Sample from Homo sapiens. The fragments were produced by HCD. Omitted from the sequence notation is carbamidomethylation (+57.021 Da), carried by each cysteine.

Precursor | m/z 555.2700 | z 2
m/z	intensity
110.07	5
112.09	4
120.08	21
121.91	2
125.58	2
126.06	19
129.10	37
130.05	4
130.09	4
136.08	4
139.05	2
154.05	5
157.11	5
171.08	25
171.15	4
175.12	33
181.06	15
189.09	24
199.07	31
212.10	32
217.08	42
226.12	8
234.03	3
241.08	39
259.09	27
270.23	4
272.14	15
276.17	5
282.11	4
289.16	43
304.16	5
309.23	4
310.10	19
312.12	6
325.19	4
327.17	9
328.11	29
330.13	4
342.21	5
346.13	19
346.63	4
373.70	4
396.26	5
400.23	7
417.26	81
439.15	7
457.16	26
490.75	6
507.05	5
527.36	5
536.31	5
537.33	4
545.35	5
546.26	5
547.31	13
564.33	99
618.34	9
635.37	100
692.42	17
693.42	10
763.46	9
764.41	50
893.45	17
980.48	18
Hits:
* ESEEAFKNR (99%)
Theoretical neutral mass: 1108.5149 Da
Precursor error: +9.5 ppm
Intensity explained: 71%
Cleavages seen: 8 of 8
Protein match: Mortality factor 4-like protein 2 (MORF4L2, Q15014)
Location: 110-118
Observed mass: 1108.525 Da
Peak annotations: 635.37 is y(5); 564.33 is y(4); 417.26 is y(3); 764.41 is y(6); 289.16 is y(2); 217.08 is b(2); 241.08 is internal EE-H2O; 175.12 is y(1); 199.07 is b(2)-H2O; 328.11 is b(3)-H2O; 259.09 is internal EE; 457.16 is b(4)-H2O; 189.09 is a(2); 120.08 is imm(F); 346.13 is b(3); 980.48 is y(8); 893.45 is y(7); 272.14 is y(2)-NH3; 618.34 is y(5)-NH3; 400.23 is y(3)-NH3; 490.75 is y(8)++; 312.12 is internal EEA-H2O; 276.17 is internal FK; 546.26 is parent-H2O++; 157.11 is y(1)-H2O; 373.70 is y(6)-H2O++; 330.13 is internal EEA; 112.09 is imm(R-NH3)